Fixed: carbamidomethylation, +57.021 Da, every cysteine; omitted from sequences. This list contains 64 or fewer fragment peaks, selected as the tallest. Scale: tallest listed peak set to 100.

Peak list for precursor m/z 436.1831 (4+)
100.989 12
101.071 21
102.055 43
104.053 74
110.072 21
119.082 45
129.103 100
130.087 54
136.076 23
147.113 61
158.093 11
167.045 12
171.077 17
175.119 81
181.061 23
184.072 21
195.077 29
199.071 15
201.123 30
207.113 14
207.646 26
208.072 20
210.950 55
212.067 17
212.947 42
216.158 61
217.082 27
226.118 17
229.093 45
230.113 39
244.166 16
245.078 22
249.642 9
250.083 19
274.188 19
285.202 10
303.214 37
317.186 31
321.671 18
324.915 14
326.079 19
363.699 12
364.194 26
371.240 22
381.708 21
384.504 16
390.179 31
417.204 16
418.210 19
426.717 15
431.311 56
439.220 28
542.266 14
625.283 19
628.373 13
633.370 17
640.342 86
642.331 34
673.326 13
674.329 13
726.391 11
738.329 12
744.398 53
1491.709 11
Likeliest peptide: NNMDENM[Oxidation]DESDKRK
Confidence: tentative
Alternative assignments: NNM[Oxidation]DENMDESDKRK - tentative
Source protein: Nucleosome-remodeling factor subunit BPTF (BPTF, Q12830)
Protein positions: 1066-1079
Protein's organism: Homo sapiens
Marked peaks (best match):
100.989 12 unknown
101.071 21 unknown
102.055 43 imm E
104.053 74 imm M
110.072 21 unknown
119.082 45 unknown
129.103 100 y1-H2O+
130.087 54 y1-NH3+
136.076 23 unknown
147.113 61 y1+
158.093 11 unknown
167.045 12 unknown
171.077 17 unknown
175.119 81 unknown
181.061 23 unknown
184.072 21 unknown
195.077 29 unknown
199.071 15 unknown
201.123 30 unknown
207.113 14 unknown
207.646 26 y3-NH3++
208.072 20 unknown
210.950 55 unknown
212.067 17 b2-NH3+
212.947 42 unknown
216.158 61 y3++
217.082 27 unknown
226.118 17 unknown
229.093 45 b2+
230.113 39 unknown
244.166 16 unknown
245.078 22 unknown
249.642 9 unknown
250.083 19 unknown
274.188 19 unknown
285.202 10 y2-H2O+
303.214 37 y2+
317.186 31 y5++
321.671 18 unknown
324.915 14 unknown
326.079 19 unknown
363.699 12 unknown
364.194 26 unknown
371.240 22 unknown
381.708 21 y6++
384.504 16 unknown
390.179 31 unknown
417.204 16 unknown
418.210 19 unknown
426.717 15 unknown
431.311 56 y3+
439.220 28 y7++
542.266 14 unknown
625.283 19 y10-H2O++
628.373 13 unknown
633.370 17 y5+
640.342 86 unknown
642.331 34 unknown
673.326 13 unknown
674.329 13 unknown
726.391 11 unknown
738.329 12 unknown
744.398 53 y6-H2O+
1491.709 11 unknown

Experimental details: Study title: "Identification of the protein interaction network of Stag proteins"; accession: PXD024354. Sample species: Homo sapiens. The study maps chromatin-bound STAG1 (SA1) interaction partners in HCT116 cells with and without acute auxin-induced RAD21 (cohesin) degradation. SA1 immunoprecipitations from untreated, auxin-treated, control siRNA and SA1 siRNA cells, plus IgG mock pulldowns, were compared by label-free quantification in three biological replicates. Recorded for this sample: strain: HCT116 RAD21-mAID-mClover OsTIR1; material: chromatin-bound protein immunoprecipitate. Enzymatic digestion was performed using trypsin. Instrument of acquisition: Q Exactive. Fragment peaks have been charge-reduced to 1+ wherever their charge could be determined.